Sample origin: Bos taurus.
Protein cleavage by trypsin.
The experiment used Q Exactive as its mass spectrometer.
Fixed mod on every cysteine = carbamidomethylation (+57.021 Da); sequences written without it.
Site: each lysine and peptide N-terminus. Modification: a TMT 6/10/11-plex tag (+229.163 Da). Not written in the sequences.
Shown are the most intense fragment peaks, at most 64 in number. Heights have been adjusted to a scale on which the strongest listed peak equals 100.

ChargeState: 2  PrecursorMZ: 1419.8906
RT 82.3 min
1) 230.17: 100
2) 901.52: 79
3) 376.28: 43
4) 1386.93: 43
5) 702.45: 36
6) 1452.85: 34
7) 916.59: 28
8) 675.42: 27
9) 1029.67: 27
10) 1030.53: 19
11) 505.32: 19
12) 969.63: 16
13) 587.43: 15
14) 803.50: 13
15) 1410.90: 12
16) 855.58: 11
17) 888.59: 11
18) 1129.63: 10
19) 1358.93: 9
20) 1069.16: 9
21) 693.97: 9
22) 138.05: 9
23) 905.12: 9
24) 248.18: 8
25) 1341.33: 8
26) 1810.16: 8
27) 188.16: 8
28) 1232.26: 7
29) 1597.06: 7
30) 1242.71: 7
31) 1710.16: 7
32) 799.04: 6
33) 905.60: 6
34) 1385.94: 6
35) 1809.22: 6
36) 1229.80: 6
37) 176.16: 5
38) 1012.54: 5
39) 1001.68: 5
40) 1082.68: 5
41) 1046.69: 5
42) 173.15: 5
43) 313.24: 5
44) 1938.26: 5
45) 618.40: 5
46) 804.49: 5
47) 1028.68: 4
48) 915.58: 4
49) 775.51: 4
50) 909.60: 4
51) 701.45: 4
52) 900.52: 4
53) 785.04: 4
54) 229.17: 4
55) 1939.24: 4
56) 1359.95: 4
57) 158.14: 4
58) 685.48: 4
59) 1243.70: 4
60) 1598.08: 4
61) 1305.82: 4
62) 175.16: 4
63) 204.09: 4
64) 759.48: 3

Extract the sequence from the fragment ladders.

Precursor (2+) at m/z 1419.8906: neutral mass 2837.767 Da.

y ladder from the C-terminus, baseline water + proton = 19.018:
y1 376.28: +357.26 = K(+229.16)
y2 505.32: +129.04 = E
y3 618.40: +113.08 = L/I
y4 675.42: +57.02 = G
y6 901.52: +226.10 = a gap, perhaps E + P
y8 1129.63: +228.11 = a gap, perhaps D + L/I, or E + V, or M + P
y9 1242.71: +113.08 = L/I
y11 1452.85: +210.14 = a gap, perhaps L/I + P
From the final y ion to the whole peptide (MH+): 1385.92 = residues left unassigned

b-ion series, N-terminus onward, starting at 1.007 (a proton):
b1 587.43: +586.42 = K(+229.16) with the terminal +229.16
b2 702.45: +115.02 = D
b3 803.50: +101.05 = T
b4 916.59: +113.09 = L/I
b5 1029.67: +113.08 = L/I
b6 1386.93: +357.26 = K(+229.16)
b8 1597.06: +210.13 = a gap, perhaps L/I + P
b9 1710.16: +113.10 = L/I
b10 1809.22: +99.06 = V
b11 1938.26: +129.04 = E

Sequence with mass gaps: KDTLLK(210.13 Da)LVE(226.10 Da)GLEK. Each L may be isoleucine.

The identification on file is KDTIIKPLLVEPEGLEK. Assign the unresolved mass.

PL accounts for the 210.13 gap (calc. 210.137).
PE accounts for the 226.10 gap (calc. 226.095).
Its calculated mass is 2837.765 Da, and the precursor gives 2837.767.

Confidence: confident
Identified fragments:
230.17  intact tag
376.28  y1
505.32  y2
587.43  b1
618.40  y3
675.42  y4
685.48  internal-TIIK
702.45  b2
775.51  a3
799.04  b8++
803.50  b3
855.58  b9++
888.59  a4
901.52  y6
905.12  b10++
916.59  b4
969.63  b11++
1001.68  a5
1012.54  y7-H2O
1029.67  b5
1069.16  y15++
1082.68  b13++
1129.63  y8
1232.26  b16++
1242.71  y9
1358.93  a6
1386.93  b6
1410.90  precursor-H2O++
1452.85  y11
1597.06  b8
1710.16  b9
1809.22  b10
1938.26  b11